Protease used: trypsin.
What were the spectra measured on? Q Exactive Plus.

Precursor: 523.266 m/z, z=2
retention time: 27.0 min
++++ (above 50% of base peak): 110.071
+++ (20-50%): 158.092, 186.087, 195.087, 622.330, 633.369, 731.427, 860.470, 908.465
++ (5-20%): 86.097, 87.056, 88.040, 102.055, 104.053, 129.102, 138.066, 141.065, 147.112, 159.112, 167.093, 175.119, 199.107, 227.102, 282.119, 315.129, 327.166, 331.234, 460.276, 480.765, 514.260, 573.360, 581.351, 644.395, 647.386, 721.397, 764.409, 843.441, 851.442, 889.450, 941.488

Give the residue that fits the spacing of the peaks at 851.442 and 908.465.
A residue mass of 57.021, that of glycine (G), matches the observed gap of 57.023.

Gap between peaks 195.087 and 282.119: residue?
Taking the difference yields 87.032, in agreement with serine (S), residue mass 87.032.

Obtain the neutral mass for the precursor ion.
1044.517 Da, i.e. (m/z − 1.00728) × 2.

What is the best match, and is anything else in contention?
HGSMPFTLR (prob. 99%)

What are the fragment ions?
86.097 -> imm. L/I, 104.053 -> imm. M, 110.071 -> imm. H, 158.092 -> y_1-NH3, 167.093 -> a_2, 175.119 -> y_1, 195.087 -> b_2, 282.119 -> b_3, 514.260 -> prec-H2O 2+, 633.369 -> y_5, 764.409 -> y_6, 851.442 -> y_7, 908.465 -> y_8
Likely also present: NAESAIEALK [z=2] - 147.112 -> y_1, 186.087 -> b_2, 315.129 -> b_3, 331.234 -> y_3, 460.276 -> y_4, 573.360 -> y_5, 644.395 -> y_6, 731.427 -> y_7, 860.470 -> y_8